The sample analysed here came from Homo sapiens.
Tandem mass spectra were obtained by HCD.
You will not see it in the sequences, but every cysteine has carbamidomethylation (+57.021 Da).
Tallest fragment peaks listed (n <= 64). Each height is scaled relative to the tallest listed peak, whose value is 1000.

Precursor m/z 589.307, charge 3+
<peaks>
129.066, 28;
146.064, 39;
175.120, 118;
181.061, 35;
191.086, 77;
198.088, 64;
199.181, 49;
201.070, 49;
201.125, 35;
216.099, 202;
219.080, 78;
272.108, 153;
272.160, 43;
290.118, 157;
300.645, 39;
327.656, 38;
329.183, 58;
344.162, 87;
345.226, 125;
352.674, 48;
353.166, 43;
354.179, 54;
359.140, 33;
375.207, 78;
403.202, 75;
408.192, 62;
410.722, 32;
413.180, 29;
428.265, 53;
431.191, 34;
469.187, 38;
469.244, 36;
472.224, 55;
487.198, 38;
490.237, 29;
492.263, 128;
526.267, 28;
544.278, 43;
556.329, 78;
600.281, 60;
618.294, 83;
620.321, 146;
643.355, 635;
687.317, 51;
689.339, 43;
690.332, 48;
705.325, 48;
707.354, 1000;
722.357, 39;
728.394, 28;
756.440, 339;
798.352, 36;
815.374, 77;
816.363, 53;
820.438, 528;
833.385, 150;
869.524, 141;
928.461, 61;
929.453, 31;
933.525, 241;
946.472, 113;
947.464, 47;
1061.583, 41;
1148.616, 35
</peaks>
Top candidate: MSALSQSQLISQM(+15.99)GIR, 0.99
Modified residues: oxidation on M13 | Calculated monoisotopic mass: 1764.8862 Da | Matched intensity: 86% | Cleavages seen: 13 of 15 | Source protein: TOX high mobility group box family member 2 (TOX2, Q96NM4) | Organism: Homo sapiens | Precursor neutral mass: 1764.899 Da
Interpreted peaks:
  175.120 y1
  191.086 a2
  198.088 internal-SQ-H2O
  201.070 b2-H2O
  201.125 internal-LS
  216.099 internal-SQ
  219.080 b2
  272.108 b3-H2O
  272.160 internal-SAL
  290.118 b3
  329.183 internal-LSQ
  345.226 y3
  354.179 y6²⁺
  375.207 a4
  403.202 b4
  410.722 y7²⁺
  428.265 y4-CH4SO
  431.191 internal-SQSQ
  472.224 b5-H2O
  490.237 b5
  492.263 y4
  600.281 b6-H2O
  618.294 b6
  620.321 y5
  643.355 y6-CH4SO
  687.317 b7-H2O
  689.339 y6-H2O
  690.332 y6-NH3
  705.325 b7
  707.354 y6
  756.440 y7-CH4SO
  815.374 b8-H2O
  816.363 b8-NH3
  820.438 y7
  833.385 b8
  869.524 y8-CH4SO
  928.461 b9-H2O
  929.453 b9-NH3
  933.525 y8
  946.472 b9
  1061.583 y9
  1148.616 y10